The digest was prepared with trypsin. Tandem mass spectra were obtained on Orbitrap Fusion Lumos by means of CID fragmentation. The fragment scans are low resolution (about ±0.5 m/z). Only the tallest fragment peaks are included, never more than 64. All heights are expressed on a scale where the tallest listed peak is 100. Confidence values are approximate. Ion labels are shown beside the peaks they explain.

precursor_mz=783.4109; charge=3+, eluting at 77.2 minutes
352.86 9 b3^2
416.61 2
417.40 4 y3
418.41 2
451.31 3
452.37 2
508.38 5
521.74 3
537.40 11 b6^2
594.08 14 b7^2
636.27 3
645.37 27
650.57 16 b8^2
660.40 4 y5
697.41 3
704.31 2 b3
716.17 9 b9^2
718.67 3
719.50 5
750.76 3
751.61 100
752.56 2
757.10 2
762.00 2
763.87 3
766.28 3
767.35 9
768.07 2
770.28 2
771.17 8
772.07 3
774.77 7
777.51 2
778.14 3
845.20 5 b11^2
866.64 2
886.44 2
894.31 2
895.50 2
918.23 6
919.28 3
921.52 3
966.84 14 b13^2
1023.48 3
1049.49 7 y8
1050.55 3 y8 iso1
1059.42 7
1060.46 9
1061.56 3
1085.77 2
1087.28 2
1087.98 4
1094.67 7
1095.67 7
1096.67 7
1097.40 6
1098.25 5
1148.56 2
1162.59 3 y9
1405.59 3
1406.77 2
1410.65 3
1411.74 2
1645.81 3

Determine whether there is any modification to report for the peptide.
Yes. What should be reported: a TMTpro tag on the N-terminus.

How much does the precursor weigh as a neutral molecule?
Using (m/z − 1.00728) × 3, the mass is 2347.211 Da.

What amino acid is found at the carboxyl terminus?
Arginine, R.

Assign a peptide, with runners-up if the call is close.
- (tmtpro)-RQDQLQLLMEEQDLER | confident, 99%

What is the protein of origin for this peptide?
EH domain-binding protein 1-like protein 1 (EHBP1L1, Q8N3D4), residues 1421 to 1436.

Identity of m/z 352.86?
That's b3^2 at m/z 352.86, in other words the first 3 residues (RQD), charge 2+.

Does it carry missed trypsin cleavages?
1, on the C-terminal side of R1.